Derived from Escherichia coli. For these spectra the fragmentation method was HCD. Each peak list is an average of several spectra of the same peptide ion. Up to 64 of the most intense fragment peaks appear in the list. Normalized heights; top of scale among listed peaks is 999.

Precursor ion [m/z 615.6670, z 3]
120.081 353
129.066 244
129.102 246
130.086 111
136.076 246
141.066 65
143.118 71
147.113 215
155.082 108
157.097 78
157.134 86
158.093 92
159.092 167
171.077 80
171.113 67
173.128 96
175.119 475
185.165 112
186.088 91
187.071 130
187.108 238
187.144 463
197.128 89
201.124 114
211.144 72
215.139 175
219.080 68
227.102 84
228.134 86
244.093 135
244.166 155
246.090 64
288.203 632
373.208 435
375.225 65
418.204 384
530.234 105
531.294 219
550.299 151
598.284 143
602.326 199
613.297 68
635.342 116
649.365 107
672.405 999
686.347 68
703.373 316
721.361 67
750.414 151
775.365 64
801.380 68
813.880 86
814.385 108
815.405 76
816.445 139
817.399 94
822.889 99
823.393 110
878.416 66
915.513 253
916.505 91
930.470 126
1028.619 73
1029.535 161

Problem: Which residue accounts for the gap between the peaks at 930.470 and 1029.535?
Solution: A residue mass of 99.068, that of valine (V), matches the observed gap of 99.065.

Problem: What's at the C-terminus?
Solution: It is arginine (R).

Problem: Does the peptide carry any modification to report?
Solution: No modifications to list.

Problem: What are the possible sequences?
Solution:
- TLSSQHYLVITALGADR 0.99

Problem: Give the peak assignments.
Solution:
136.076: Imm-Y
158.093: y1-NH3
175.119: y1
187.144: a2
197.128: b2-H2O
215.139: b2
244.093: internal GAD
418.204: y4
531.294: y5
602.326: y6
686.347: y7-NH3
703.373: y7
930.470: b8
1028.619: y10
1029.535: b9

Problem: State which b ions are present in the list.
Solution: b2, b8 and b9.

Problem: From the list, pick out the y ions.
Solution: y1, y4, y5, y6, y7 and y10.